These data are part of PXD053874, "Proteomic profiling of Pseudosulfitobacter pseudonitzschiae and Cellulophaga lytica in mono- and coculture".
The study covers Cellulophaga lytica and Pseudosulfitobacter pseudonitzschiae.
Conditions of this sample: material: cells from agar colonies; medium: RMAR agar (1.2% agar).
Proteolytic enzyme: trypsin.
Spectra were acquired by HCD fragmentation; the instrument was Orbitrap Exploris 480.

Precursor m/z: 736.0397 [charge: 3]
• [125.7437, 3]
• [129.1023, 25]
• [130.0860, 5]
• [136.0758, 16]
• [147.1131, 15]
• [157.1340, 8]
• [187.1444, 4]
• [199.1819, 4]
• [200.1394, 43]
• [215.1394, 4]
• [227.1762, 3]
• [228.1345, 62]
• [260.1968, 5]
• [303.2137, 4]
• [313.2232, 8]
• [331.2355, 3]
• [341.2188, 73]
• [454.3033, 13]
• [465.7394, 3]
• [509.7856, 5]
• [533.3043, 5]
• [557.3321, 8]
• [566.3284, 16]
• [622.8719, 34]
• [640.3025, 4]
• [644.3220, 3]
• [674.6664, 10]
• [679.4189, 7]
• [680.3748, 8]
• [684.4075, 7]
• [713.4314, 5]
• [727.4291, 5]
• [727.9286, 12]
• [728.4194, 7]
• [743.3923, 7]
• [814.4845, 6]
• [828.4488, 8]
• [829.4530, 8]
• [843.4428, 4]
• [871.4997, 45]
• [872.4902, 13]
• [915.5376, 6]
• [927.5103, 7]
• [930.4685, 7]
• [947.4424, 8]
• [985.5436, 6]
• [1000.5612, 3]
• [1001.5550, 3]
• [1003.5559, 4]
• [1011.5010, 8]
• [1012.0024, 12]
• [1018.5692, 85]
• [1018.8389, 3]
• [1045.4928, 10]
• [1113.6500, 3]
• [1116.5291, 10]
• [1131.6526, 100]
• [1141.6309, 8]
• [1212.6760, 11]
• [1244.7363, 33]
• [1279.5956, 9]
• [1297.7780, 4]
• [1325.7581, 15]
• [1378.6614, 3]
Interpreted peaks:
immonium Y 136.0758
a2 157.1340
y2 303.2137
b3 313.2232
y7++ 465.7394
y4 533.3043
y10++ 640.3025
y17+++ 674.6664
y5 680.3748
b8 828.4488
b8 M+1 829.4530
y6 843.4428
b9 927.5103
y7 930.4685
y16++ 947.4424
y17++ 1011.5010
y17++ M+1 1012.0024
y8 1045.4928
y9 1116.5291
y10 1279.5956
y11 1378.6614
Proposed peptide: AIKSGELEVYADSYFTEKR
Match confidence: probable
Mods: none; Molecular formula: C99H152N24O33; Calculated monoisotopic mass: 2205.0954 Da; Mass error: +0.9 ppm; Backbone bonds with an ion: 11 of 18; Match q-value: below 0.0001; Protein's organism: Cellulophaga lytica; Residues the ladder does not order: A1-I2, S4-E8, T16-E17, K18-R19
Likely co-fragmented peptide: NLIIFGTRPEAIK, charge 2, m/z 736.44; its peaks: y1 147.1131, b2 228.1345, y2 260.1968, y3 331.2355, b3 341.2188, b4 454.3033, y5 557.3321, y6 713.4314, y8 871.4997, b8 915.5376, y9 1018.5692, y10 1131.6526, b10 1141.6309, b11 1212.6760, y11 1244.7363, b12 1325.7581